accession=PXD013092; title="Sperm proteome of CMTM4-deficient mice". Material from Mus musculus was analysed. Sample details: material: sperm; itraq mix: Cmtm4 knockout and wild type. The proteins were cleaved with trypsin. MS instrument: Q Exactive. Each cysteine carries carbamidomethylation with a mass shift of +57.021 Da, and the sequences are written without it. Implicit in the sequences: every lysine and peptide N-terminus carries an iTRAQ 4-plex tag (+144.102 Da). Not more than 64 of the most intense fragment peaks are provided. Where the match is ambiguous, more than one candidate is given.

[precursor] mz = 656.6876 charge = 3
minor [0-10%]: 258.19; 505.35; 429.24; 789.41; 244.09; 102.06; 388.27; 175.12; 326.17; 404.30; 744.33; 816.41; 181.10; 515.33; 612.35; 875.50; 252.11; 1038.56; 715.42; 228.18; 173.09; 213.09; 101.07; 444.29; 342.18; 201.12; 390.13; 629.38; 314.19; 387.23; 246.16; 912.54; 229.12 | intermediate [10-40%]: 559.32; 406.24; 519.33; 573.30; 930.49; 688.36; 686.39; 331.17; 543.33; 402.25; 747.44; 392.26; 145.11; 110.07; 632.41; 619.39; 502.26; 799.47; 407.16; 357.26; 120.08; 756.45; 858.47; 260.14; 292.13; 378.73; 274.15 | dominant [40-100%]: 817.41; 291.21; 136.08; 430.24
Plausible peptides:
1) IVSDEEIYQDLLDK (99%)
Molecular formula: C82[13C]6H142N18[15N]2O30
Precursor error: +3.4 ppm
Bond coverage: 13 of 13
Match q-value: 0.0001
Source protein: V-type proton ATPase subunit E 2 (Atp6v1e2, Q9D593)
Residues: 105-118
Species: Mus musculus
Measured neutral mass: 1967.041 Da
Residues whose order the peaks leave open: none
Fragment matches:
imm. Q 101.07
imm. E 102.06
imm. Y 136.08
cleaved tag 145.11
internal DL-CO 201.12
internal DL 229.12
internal QD 244.09
b1 258.19
y1 291.21
internal YQ 292.13
b2 357.26
y2 406.24
internal YQD 407.16
y6-H2O 2+ 429.24
b3 444.29
y3 519.33
b4 559.32
y4 632.41
b5 688.36
y5 747.44
a6 789.41
b6 817.41
y6-NH3 858.47
y6 875.50
b7 930.49
y7 1038.56